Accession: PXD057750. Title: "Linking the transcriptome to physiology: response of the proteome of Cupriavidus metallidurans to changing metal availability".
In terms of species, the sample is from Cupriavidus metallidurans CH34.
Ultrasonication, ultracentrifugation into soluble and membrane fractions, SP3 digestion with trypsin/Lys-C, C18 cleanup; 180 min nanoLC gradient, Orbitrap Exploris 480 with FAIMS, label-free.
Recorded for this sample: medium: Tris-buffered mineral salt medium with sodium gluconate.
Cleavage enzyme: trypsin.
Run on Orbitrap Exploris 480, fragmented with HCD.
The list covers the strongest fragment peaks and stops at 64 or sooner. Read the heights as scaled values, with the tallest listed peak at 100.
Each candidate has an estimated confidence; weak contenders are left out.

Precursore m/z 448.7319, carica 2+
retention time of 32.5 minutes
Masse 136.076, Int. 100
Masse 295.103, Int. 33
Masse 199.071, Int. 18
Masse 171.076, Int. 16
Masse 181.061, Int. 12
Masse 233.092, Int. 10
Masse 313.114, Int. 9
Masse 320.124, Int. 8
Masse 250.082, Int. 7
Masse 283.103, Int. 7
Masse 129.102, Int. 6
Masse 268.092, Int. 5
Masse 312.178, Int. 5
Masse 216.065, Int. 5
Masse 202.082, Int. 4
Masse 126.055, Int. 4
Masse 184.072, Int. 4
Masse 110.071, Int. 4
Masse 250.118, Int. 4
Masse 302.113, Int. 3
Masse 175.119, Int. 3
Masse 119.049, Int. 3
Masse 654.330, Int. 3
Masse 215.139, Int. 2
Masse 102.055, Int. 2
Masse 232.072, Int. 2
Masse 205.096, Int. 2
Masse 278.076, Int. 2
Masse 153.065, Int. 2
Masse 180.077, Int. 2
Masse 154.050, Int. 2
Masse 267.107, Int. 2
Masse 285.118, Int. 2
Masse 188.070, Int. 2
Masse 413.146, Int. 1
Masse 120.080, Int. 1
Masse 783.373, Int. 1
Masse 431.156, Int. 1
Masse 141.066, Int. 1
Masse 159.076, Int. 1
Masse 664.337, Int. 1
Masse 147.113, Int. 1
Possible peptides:
1. LENLDHR, fair, 65%
2. something else, speculative, 35%
Peak identities: y1 +R 175.119, y2 +H 312.178, y5 +NLD 654.330, y6 +E 783.373, a2 215.139, imm. E 102.055, imm. H 110.071